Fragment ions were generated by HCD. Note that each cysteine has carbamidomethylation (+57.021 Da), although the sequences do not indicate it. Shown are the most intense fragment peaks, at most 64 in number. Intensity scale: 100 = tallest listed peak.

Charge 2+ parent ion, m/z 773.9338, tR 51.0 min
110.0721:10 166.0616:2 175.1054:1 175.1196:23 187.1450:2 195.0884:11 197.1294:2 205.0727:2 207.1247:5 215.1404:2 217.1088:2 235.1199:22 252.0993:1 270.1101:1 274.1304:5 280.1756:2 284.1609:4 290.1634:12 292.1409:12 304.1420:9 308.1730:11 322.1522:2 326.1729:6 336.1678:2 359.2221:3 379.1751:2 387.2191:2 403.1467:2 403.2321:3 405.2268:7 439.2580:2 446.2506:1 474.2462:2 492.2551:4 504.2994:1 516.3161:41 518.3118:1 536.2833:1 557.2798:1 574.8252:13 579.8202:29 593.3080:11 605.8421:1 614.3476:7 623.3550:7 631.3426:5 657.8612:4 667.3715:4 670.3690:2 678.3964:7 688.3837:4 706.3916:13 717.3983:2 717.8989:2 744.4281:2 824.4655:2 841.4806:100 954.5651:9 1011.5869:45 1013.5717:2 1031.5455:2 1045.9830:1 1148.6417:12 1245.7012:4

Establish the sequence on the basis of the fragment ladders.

The neutral mass calculated from the precursor m/z 773.9338 and charge 2+ is 1545.853 Da.

y series, read from the C-terminus, starting from water plus a proton (19.018):
y1 175.1196: +156.1018 = R
y3 403.2321: +228.1125 = a gap consistent with D + L/I, or E + V, or M + P
y4 516.3161: +113.0840 = L/I
y5 631.3426: +115.0265 = D
y6 744.4281: +113.0855 = L/I
y7 841.4806: +97.0525 = P
y8 954.5651: +113.0845 = L/I
y9 1011.5869: +57.0218 = G
y10 1148.6417: +137.0548 = H
y11 1245.7012: +97.0595 = P
Mass difference, last y ion to MH+: 301.16 = residues left unassigned

The b series goes from the N-terminus, and its starting value is a proton (1.007):
b2 215.1404: +214.1331 = a gap consistent with L/I + T
b? 536.2833: +321.1429 = residues left unassigned
b? 593.3080: +57.0247 = G
b? 706.3916: +113.0836 = L/I

b 215.1404 plus y 1245.7012 differs from the neutral mass plus two protons by 87.03 = S

So far the sequence reads [214.1331]SPHGLPLDL[228.1125]R, with masses in place of the unread parts. Any L could be I.

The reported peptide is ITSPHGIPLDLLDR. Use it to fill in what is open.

214.1331: IT, 214.132 by calculation
228.1125: LD, 228.111 by calculation
The whole peptide comes to 1545.851 Da, against 1545.853 measured.

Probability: 0.99
Marked peaks:
* 841.48 = y7
* 1011.59 = y9
* 516.32 = y4
* 175.12 = y1
* 235.12 = internal PH
* 574.83 = y10^2+
* 706.39 = b7
* 292.14 = internal PHG
* 1148.64 = y10
* 593.31 = b6
* 195.09 = internal HG
* 308.17 = internal HGI
* 110.07 = imm. H
* 954.57 = y8
* 304.14 = internal SPH-H2O
* 405.23 = internal PHGI
* 614.35 = y11-H2O^2+
* 623.36 = y11^2+
* 678.40 = a7
* 326.17 = internal PLD
* 207.12 = internal PH-CO
* 631.34 = y5
* 284.16 = b3-H2O
* 1245.70 = y11
* 688.38 = b7-H2O
* 667.37 = internal PLDLLD
* 657.86 = y12-H2O^2+
* 403.23 = y3
* 197.13 = b2-H2O
* 717.90 = y13^2+ iso1
* 379.18 = internal SPHG
* 322.15 = internal SPH
* 439.26 = internal IPLD
* 717.40 = y13^2+
* 744.43 = y6
* 187.15 = a2
* 215.14 = b2
* 536.28 = b5